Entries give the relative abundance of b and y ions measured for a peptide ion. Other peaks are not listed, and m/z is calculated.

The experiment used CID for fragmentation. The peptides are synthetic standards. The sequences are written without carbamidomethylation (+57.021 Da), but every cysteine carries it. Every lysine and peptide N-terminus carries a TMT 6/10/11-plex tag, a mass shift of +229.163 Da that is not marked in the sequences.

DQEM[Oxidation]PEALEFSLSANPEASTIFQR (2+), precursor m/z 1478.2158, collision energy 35
[1981.00, 22] "y(18)"
[1909.97, 22] "y(17)"
[1907.89, 33] "b(15)"
[1796.88, 33] "y(16)"
[1667.84, 56] "y(15)"
[1635.78, 11] "b(12)"
[1520.77, 44] "y(14)"
[1435.66, 22] "b(10)"
[1433.74, 22] "y(13)"
[1320.65, 56] "y(12)"
[1288.59, 22] "b(9)"
[1233.62, 33] "y(11)"
[1162.59, 44] "y(10)"
[1159.55, 22] "b(8)"
[1048.54, 100] "y(9)"
[1046.47, 11] "b(7)"
[975.43, 11] "b(6)"
[822.45, 44] "y(7)"
[751.41, 11] "y(6)"
[749.33, 22] "b(4)"
[602.30, 33] "b(3)"

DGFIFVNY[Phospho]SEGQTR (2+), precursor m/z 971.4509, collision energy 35
[1767.78, 6] "b(13)"
[1666.74, 10] "b(12)"
[1597.70, 66] "y(13)"
[1540.68, 11] "y(12)"
[1538.68, 6] "b(11)"
[1481.66, 29] "b(10)"
[1393.61, 29] "y(11)"
[1352.61, 5] "b(9)"
[1280.53, 100] "y(10)"
[1265.58, 10] "b(8)"
[1133.46, 45] "y(9)"
[1034.39, 54] "y(8)"
[1022.55, 24] "b(7)"
[920.35, 16] "y(7)"
[908.51, 92] "b(6)"
[809.44, 72] "b(5)"
[799.36, 3] "y(13)++"
[770.85, 1] "y(12)++"
[697.31, 7] "y(11)++"
[677.32, 13] "y(6)"
[662.37, 80] "b(4)"
[640.77, 2] "y(10)++"
[590.29, 5] "y(5)"
[549.29, 70] "b(3)"
[517.70, 1] "y(8)++"
[461.25, 41] "y(4)"
[460.68, 1] "y(7)++"
[404.23, 3] "y(3)"
[402.22, 19] "b(2)"
[345.20, 49] "b(1)"

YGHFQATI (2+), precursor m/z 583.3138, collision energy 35
[933.48, 3] "b(6)"
[862.44, 8] "b(5)"
[734.38, 19] "b(4)"
[587.31, 10] "b(3)"
[517.77, 67] "b(7)++"
[467.24, 100] "b(6)++"
[450.26, 2] "b(2)"
[432.25, 82] "y(4)"
[393.23, 1] "b(1)"
[367.69, 6] "b(4)++"
[233.15, 1] "y(2)"

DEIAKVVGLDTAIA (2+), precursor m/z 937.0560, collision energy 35
[1528.91, 1] "y(13)"
[1498.89, 1] "b(10)"
[1383.86, 1] "b(9)"
[1270.78, 1] "b(8)"
[1215.75, 2] "y(10)"
[1213.76, 8] "b(7)"
[1114.69, 6] "b(6)"
[1015.62, 4] "b(5)"
[892.53, 76] "b(13)++"
[858.49, 5] "y(9)"
[835.99, 100] "b(12)++"
[800.47, 32] "b(11)++"
[764.96, 6] "y(13)++"
[759.42, 2] "y(8)"
[749.95, 53] "b(10)++"
[700.44, 5] "y(12)++"
[692.43, 9] "b(9)++"
[658.36, 3] "b(4)"
[643.90, 1] "y(11)++"
[635.89, 8] "b(8)++"
[608.38, 6] "y(10)++"
[607.38, 11] "b(7)++"
[603.33, 3] "y(6)"
[345.20, 2] "b(1)"

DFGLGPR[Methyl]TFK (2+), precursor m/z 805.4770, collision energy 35
[1265.76, 8] "y(9)"
[1234.68, 3] "b(9)"
[1118.69, 3] "y(8)"
[1061.67, 1] "y(7)"
[986.56, 2] "b(7)"
[948.58, 4] "y(6)"
[891.56, 3] "y(5)"
[719.39, 6] "b(5)"
[662.37, 6] "b(4)"
[633.38, 100] "y(9)++"
[624.39, 12] "y(3)"
[617.84, 1] "b(9)++"
[559.85, 2] "y(8)++"
[549.29, 4] "b(3)"
[523.34, 3] "y(2)"
[492.27, 2] "b(2)"
[474.80, 2] "y(6)++"
[446.28, 1] "y(5)++"
[376.28, 3] "y(1)"
[345.20, 6] "b(1)"

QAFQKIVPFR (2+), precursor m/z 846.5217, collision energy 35
[1517.92, 30] "b(9)"
[1334.81, 42] "y(9)"
[1273.80, 76] "b(7)"
[1263.78, 40] "y(8)"
[1174.73, 29] "b(6)"
[1116.71, 21] "y(7)"
[1061.65, 21] "b(5)"
[988.65, 16] "y(6)"
[759.47, 33] "b(9)++"
[704.39, 8] "b(4)"
[685.93, 17] "b(8)++"
[667.91, 16] "y(9)++"
[637.41, 100] "b(7)++"
[632.39, 24] "y(8)++"
[631.39, 59] "y(5)"
[587.87, 32] "b(6)++"
[576.33, 22] "b(3)"
[558.86, 6] "y(7)++"
[531.33, 9] "b(5)++"
[518.31, 17] "y(4)"
[494.83, 3] "y(6)++"
[429.27, 32] "b(2)"
[419.24, 49] "y(3)"
[358.23, 23] "b(1)"
[316.20, 2] "y(5)++"